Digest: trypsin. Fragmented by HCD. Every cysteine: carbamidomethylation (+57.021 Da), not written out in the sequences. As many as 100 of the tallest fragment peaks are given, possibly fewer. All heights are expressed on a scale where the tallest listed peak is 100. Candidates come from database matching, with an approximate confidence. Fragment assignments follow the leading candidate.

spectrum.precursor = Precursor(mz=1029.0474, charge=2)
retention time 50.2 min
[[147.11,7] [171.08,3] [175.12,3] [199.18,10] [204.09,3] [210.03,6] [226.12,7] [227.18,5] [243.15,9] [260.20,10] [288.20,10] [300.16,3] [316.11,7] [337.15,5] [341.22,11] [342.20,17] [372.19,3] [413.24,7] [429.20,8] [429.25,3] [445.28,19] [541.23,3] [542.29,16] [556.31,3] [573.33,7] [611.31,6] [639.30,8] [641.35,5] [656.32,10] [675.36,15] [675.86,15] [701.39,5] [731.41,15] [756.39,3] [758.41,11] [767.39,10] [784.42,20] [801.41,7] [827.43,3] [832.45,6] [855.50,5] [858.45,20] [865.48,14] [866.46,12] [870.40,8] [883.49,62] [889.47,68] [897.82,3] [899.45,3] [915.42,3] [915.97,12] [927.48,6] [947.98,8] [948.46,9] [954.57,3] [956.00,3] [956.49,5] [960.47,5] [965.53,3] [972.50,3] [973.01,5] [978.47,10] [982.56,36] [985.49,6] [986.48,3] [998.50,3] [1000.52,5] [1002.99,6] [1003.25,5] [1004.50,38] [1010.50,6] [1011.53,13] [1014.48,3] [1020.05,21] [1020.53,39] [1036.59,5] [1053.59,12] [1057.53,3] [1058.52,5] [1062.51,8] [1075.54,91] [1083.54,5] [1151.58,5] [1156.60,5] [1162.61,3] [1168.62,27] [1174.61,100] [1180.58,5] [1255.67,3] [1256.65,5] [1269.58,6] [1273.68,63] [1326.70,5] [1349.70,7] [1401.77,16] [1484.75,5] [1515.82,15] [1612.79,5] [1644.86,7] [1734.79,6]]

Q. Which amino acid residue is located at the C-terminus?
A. Lysine, K.

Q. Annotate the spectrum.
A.
ion	m/z
y1	147.11
a2	199.18
b2	227.18
internal NK	243.15
y2	260.20
internal LDA	300.16
internal DAE	316.11
b3	342.20
internal ENK	372.19
b4	413.24
internal LDAE	429.20
y4	445.28
b5	542.29
y5-NH3	556.31
y5	573.33
b6-NH3	639.30
b6	656.32
y14++	701.39
y7	731.41
y15++	758.41
b7-NH3	767.39
b7	784.42
y8	832.45
a8	855.50
y17++	858.45
b8-H2O	865.48
b8-NH3	866.46
b8	883.49
y9	889.47
b18++	899.45
y18++	915.97
a9	954.57
b19++	956.00
b9-NH3	965.53
y19++	972.50
b9	982.56
y10	1004.50
parent-H2O++	1020.05
parent-NH3++	1020.53
b10	1053.59
y11-H2O	1057.53
y11-NH3	1058.52
y11	1075.54
b11-NH3	1151.58
y12-H2O	1156.60
b11	1168.62
y12	1174.61
y13-H2O	1255.67
y13-NH3	1256.65
y13	1273.68
b13	1326.70
y14	1401.77
b15	1484.75
y15	1515.82
y16	1644.86

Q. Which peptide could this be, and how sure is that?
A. LLDAENKVVAN(deam)GTGTQGQLK
Confidence in the match: very strong
Alternatives: none close